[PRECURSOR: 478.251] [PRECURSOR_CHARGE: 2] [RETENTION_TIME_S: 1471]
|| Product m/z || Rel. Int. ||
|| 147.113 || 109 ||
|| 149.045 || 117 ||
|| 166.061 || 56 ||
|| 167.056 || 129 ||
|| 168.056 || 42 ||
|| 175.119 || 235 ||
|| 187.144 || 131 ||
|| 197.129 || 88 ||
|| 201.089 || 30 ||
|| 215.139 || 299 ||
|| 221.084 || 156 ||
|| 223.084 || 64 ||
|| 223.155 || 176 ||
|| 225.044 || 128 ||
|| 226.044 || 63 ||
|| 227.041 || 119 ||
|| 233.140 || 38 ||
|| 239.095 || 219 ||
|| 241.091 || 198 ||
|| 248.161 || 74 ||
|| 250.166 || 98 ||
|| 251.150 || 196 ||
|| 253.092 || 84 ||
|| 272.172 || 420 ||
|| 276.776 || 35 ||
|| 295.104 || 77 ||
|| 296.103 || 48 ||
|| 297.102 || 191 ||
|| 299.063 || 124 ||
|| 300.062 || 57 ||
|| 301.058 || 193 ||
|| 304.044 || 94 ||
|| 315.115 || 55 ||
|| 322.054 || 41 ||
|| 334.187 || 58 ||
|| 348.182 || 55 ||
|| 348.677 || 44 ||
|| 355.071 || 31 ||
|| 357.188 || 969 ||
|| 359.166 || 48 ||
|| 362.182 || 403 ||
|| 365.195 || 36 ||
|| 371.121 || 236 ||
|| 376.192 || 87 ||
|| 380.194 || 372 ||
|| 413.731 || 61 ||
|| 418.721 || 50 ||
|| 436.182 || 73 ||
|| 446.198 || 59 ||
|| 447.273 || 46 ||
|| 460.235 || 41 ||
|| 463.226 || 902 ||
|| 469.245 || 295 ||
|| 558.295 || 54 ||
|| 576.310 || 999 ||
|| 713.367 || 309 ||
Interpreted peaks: 175.119 [y1+ +R] | 376.192 [y3+ +SN] | 463.226 [y4+ +S] | 576.310 [y5+ +L] | 713.367 [y6+ +H] | 357.188 [y6++] | 413.731 [y7++ +L] | 380.194 [b3+ +ELH] | 359.166 [y3-NH3+] | 446.198 [y4-NH3+] | 558.295 [y5-H2O+] | 348.182 [y6-H2O++] | 348.677 [y6-NH3++] | 362.182 [b3-H2O+] | 215.139 [a2+] | 469.245 [parent-H2O++] | 223.155 [int(LH-CO)] | 251.150 [int(LH)]
Assignment: ELHLSSNR (99%)
Modified residues: none
Calculated mass: 954.4883 Da
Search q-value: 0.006
Source protein: Leucine-rich HEV glycoprotein (Lrg1, Q91XL1)
Position in protein: 89-96

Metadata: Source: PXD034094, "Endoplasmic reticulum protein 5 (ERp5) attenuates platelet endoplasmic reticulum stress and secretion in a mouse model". Organism: Mus musculus. The sample: genotype: wild type; material: platelet releasate; treatment: thrombin 0.5 U/ml; time: 5 min; sex: male. Proteins were digested with trypsin. Fragmentation by HCD; spectra measured on Q Exactive HF.